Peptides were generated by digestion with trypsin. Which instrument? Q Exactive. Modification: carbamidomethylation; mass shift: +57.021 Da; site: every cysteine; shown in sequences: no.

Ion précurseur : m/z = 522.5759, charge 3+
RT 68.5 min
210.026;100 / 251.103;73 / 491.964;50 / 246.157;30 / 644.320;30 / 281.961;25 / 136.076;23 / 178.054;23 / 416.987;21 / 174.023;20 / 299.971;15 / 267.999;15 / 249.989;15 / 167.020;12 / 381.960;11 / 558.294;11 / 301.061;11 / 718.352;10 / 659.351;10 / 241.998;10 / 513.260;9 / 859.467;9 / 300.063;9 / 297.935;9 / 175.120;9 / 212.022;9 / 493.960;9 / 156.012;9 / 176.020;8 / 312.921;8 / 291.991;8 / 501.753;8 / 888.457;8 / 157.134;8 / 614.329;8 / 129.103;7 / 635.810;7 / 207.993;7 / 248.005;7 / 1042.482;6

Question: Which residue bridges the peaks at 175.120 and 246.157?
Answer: The separation is 71.037, consistent with alanine (A) at residue mass 71.037.

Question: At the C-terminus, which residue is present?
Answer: Arginine, i.e. R.

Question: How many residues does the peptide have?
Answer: Length: 14 residues.

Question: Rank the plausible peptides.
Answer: DYGDLNGLNKDDAR - 99%

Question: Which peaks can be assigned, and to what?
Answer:
Imm-Y	136.076
y1	175.120
y2	246.157
a2	251.103
y9++	501.753
y10++	558.294
y12-NH3++	635.810
y12++	644.320
y6	718.352
y8	888.457

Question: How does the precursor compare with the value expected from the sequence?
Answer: Against the calculated m/z of 522.5779, the error is -3.8 ppm.